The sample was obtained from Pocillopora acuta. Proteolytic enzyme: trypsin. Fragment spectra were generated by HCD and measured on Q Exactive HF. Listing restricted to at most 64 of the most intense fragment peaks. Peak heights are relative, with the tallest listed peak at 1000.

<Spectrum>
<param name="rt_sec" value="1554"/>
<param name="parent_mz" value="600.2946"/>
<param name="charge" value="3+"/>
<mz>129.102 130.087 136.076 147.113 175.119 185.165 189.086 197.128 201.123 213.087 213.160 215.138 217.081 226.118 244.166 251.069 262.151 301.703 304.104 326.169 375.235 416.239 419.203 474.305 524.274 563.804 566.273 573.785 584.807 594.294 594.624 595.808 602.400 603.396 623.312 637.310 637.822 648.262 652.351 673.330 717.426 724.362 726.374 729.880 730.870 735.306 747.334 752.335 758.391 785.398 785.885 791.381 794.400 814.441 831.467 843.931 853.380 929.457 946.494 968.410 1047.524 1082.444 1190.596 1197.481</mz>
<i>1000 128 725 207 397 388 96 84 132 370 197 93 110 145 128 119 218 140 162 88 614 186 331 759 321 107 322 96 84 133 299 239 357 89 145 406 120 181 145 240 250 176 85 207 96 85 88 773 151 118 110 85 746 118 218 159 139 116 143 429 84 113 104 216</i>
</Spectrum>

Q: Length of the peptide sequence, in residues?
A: 15 residues long.

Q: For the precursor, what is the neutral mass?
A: A neutral mass of 1797.862 Da follows from (m/z − 1.00728) × 3.

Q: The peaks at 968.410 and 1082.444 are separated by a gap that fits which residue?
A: They sit 114.034 apart, and that matches asparagine (N) (residue mass 114.043).

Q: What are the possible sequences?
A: RFDFADTDNDKVLSR
Probability correct: 99%

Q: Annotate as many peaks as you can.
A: 175.119 is y1 | 185.165 is VL-CO internal | 189.086 is DT-CO internal | 201.123 is LS internal | 213.160 is VL internal | 217.081 is DT internal | 262.151 is y2 | 301.703 is y5^2 | 375.235 is y3 | 416.239 is y7^2 | 419.203 is b3 | 474.305 is y4 | 524.274 is y9^2 | 566.273 is b4 | 594.294 is prec-H2O^3 | 594.624 is prec-NH3^3 | 602.400 is y5 | 637.310 is b5 | 717.426 is y6 | 735.306 is b6-NH3 | 752.335 is b6 | 814.441 is y7-NH3 | 831.467 is y7 | 853.380 is b7 | 946.494 is y8 | 968.410 is b8 | 1082.444 is b9 | 1197.481 is b10

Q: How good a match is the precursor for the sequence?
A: The error is -1.4 ppm, given a calculated m/z of 600.2955.

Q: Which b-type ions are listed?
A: b3, b4, b5, b6, b7, b8, b9 and b10.

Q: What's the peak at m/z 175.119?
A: m/z 175.119 is y1: the last residue (R), charge 1+.

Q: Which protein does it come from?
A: EF-hand domain-containing protein (pdam_00000854, A0A3M6TVG3, Pocillopora damicornis), residues 196 to 210; it is shared, with other genes numbering 1.